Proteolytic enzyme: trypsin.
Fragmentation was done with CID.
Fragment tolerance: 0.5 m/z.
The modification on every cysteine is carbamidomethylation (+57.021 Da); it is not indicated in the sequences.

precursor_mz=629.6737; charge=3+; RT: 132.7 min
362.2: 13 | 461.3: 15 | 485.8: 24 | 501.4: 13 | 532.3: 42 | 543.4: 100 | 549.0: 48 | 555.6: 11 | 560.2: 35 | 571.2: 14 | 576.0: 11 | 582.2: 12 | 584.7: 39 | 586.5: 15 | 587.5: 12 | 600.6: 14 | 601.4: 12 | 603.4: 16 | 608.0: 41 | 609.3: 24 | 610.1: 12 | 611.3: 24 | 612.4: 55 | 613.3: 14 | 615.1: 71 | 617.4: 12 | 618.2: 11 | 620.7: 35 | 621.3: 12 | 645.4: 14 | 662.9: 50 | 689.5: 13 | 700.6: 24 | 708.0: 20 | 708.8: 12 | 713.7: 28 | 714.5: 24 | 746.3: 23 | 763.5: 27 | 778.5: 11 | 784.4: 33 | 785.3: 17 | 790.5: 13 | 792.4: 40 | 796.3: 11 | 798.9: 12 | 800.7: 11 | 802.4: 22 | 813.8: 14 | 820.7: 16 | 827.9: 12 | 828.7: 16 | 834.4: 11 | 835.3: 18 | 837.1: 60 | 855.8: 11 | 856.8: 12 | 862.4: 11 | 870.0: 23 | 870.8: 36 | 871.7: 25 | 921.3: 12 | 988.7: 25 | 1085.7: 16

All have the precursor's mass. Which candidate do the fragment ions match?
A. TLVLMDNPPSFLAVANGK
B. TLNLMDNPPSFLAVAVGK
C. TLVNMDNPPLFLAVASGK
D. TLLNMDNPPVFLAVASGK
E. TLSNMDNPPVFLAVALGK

TLLNMDNPPVFLAVASGK, listed as D. Matched b and y ions per candidate: 2 for A, 6 for B, 7 for C, 11 for D and 2 for E.

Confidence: 0.99
Fragment ions: 362.2 y4, 461.3 y5, 532.3 y6, 543.4 y11++, 600.6 y12++, 645.4 y7, 763.5 b14++, 784.4 b7-H2O, 785.3 b7-H2O M+1, 792.4 y8, 798.9 b15++, 802.4 b7, 837.1 y16++, 870.8 b17++, 988.7 y10, 1085.7 y11